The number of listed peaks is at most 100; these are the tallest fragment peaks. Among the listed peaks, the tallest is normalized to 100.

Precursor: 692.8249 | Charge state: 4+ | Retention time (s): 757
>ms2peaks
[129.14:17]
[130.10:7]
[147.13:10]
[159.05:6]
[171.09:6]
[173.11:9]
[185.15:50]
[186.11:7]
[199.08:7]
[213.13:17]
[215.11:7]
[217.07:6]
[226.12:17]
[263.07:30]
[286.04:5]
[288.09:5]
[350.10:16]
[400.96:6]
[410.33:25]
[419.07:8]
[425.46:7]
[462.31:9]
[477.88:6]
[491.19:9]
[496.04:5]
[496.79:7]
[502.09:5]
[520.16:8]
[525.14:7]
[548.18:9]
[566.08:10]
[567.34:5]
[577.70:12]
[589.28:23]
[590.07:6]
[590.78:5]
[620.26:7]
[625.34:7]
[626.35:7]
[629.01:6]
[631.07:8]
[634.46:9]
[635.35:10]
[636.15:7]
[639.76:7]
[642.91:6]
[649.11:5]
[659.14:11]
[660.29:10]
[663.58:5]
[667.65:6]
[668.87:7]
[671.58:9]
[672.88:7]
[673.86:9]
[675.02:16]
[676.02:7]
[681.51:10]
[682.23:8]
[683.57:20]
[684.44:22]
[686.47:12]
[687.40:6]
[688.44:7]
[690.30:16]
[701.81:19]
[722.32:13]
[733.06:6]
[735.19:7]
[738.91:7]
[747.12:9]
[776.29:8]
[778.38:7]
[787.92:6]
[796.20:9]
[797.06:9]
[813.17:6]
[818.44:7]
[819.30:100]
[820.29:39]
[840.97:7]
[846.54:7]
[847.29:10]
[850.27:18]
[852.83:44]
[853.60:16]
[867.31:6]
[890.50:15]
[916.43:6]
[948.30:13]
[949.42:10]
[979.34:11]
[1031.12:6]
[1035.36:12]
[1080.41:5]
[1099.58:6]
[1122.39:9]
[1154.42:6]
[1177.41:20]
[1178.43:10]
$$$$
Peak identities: y1 147.13 | y4 491.19 | y5 620.26 | y6 735.19 | y7 850.27 | y8 979.34 | y9 1080.41 | y10 1177.41 | y10²⁺ 589.28 | y12²⁺ 701.81 | y17²⁺ 1031.12 | y18²⁺ 1099.58 | y20³⁺ 819.30 | y21³⁺ 852.83 | y22³⁺ 890.50 | b2 213.13 | b13²⁺ 796.20 | b6-H2O 690.30 | a2 185.15 | W immonium 159.05 | y10 13C 1178.43
Interpretation: VLTWAHYHKDDPQPTEDDESKEK - 99%
Chemical formula: C121H178N32O43 | Monoisotopic mass: 2767.2726 Da | Mass error: -0.7 ppm | Matched intensity: 35% | Backbone bonds with an ion: 14 of 22

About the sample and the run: The study's record names Drosophila melanogaster and Homo sapiens. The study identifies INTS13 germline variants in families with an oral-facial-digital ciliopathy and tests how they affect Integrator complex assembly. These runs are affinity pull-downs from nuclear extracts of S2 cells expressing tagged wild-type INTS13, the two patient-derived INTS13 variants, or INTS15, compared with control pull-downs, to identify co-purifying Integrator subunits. Sample conditions: strain: S2. Cleaved with trypsin. The instrument used was Orbitrap Fusion. Fragment tolerance: 0.5 m/z.